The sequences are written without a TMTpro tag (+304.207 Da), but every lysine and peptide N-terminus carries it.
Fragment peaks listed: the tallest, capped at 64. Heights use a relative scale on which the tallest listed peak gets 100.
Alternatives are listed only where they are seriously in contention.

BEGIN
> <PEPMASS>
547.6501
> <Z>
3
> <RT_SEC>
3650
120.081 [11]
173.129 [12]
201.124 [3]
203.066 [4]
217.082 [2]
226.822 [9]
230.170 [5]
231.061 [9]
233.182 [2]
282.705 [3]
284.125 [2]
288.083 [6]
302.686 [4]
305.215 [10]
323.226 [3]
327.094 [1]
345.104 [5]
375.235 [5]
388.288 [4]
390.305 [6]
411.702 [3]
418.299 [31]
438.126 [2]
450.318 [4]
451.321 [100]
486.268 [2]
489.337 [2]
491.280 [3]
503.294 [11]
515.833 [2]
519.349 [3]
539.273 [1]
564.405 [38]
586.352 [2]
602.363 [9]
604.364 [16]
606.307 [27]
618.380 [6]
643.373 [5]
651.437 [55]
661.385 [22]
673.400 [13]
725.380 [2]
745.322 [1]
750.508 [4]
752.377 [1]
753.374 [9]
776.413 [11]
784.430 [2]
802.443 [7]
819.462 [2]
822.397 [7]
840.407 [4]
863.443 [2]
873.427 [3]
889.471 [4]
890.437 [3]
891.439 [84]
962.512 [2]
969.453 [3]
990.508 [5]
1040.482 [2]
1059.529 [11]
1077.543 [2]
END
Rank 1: LEGGN[Deamidated]DVSLK
Posterior probability: 0.99
Modifications: deamidation on N5 | Theoretical neutral mass: 1639.9278 Da | Precursor mass error: +0.4 ppm | Explained intensity: 71% | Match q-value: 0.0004 | Neutral mass: 1639.928 Da
Explained peaks: 451.321 [y1], 564.405 [y2], 282.705 [y2++], 651.437 [y3], 750.508 [y4], 418.299 [b1], 604.364 [b3], 661.385 [b4], 776.413 [b5], 891.439 [b6], 990.508 [b7], 1077.543 [b8], 586.352 [b3-H2O], 643.373 [b4-H2O], 873.427 [b6-H2O], 1059.529 [b8-H2O], 390.305 [a1], 519.349 [a2], 863.443 [a6], 962.512 [a7], 173.129 [internal SL-CO], 201.124 [internal SL], 203.066 [internal N[Deamidated]D-CO], 231.061 [internal N[Deamidated]D], 288.083 [internal GN[Deamidated]D], 345.104 [internal GGN[Deamidated]D], 305.215 [tag ion]

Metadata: Digestion was done with trypsin. Instrument = Orbitrap Fusion Lumos.